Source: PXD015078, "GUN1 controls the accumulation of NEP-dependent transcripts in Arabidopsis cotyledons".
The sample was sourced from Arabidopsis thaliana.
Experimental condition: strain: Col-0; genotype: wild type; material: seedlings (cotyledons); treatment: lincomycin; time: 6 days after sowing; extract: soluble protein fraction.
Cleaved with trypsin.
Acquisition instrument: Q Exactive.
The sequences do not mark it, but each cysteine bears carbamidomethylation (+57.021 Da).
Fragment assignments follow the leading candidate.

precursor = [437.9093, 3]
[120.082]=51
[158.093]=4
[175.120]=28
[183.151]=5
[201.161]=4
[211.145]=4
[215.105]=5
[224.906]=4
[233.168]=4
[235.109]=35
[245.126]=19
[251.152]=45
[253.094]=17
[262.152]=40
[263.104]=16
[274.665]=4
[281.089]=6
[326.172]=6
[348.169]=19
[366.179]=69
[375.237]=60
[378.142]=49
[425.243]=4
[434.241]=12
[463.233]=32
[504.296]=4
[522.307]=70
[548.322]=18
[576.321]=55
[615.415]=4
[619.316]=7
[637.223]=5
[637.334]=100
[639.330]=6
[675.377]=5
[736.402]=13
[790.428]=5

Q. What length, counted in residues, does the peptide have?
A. A total of 11 residues.

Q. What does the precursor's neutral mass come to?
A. The calculation (m/z − 1.00728) × 3 returns 1310.706 Da.

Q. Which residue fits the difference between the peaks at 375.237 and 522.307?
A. gap=147.070; residue=phenylalanine (F); residue mass=147.068

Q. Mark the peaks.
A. F immonium (120.082); y1-NH3 (158.093); y1 (175.120); internal PL-CO (183.151); internal PL (211.145); internal VD (215.105); internal DF-CO (235.109); y2-NH3 (245.126); b2 (251.152); internal HD (253.094); y2 (262.152); internal DF (263.104); internal DPL (326.172); b3-H2O (348.169); b3 (366.179); y3 (375.237); y7(2+) (425.243); b4 (463.233); y4-H2O (504.296); y4 (522.307); a5 (548.322); b5 (576.321); y5 (637.334); y6 (736.402)

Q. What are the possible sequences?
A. LHDPLVDFLSR
Match probability: 0.99

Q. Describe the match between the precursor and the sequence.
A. Calculation gives m/z 437.9067, hence an error of +5.9 ppm.

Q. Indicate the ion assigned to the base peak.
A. The peak at m/z 637.334 is y5: the last 5 residues (DFLSR), charge 1+.